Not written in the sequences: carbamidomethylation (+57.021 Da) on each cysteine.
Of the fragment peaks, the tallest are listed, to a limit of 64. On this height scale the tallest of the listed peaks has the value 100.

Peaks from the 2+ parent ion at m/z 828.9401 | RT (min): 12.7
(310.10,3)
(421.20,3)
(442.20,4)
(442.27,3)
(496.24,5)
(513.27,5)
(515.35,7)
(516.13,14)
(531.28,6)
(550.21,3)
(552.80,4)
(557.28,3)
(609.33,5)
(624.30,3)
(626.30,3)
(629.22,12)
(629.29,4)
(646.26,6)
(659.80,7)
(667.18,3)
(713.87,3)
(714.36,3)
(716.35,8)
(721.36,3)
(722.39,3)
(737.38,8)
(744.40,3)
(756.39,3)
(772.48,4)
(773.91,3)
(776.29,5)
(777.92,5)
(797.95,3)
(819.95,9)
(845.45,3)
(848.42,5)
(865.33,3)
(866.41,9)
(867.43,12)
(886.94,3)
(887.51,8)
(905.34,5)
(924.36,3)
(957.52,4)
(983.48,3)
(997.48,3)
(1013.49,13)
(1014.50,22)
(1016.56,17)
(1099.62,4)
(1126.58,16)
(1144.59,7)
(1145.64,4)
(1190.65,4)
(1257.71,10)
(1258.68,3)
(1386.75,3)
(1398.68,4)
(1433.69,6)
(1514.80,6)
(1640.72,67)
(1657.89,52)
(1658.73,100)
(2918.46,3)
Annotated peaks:
* 515.35 = y5
* 772.48 = y8 +SGL
* 887.51 = y9 +D
* 1016.56 = y10 +E
* 1257.71 = y12 +LQ
* 1386.75 = y13 +E
* 722.39 = y14 2+ +G
* 1514.80 = y15 +A
* 513.27 = b6
* 713.87 = y14-NH3 2+
* 624.30 = b7-NH3
* 819.95 = parent-H2O 2+
Candidates, best first:
1. AAAGELQEDSGLLALAK: 90%
Mods: none
Elemental formula: C71H121N19O26
Theoretical neutral mass: 1655.8730 Da
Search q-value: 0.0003
Order taken from the database: S10-L12, L13-K17

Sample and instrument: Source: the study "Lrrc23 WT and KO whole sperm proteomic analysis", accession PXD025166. The material is from Mus musculus. Sample conditions: material: sperm; genotype: Lrrc23 knockout; extract: urea lysate, trypsin digest. Protein cleavage by trypsin. Analysis was carried out on timsTOF Pro.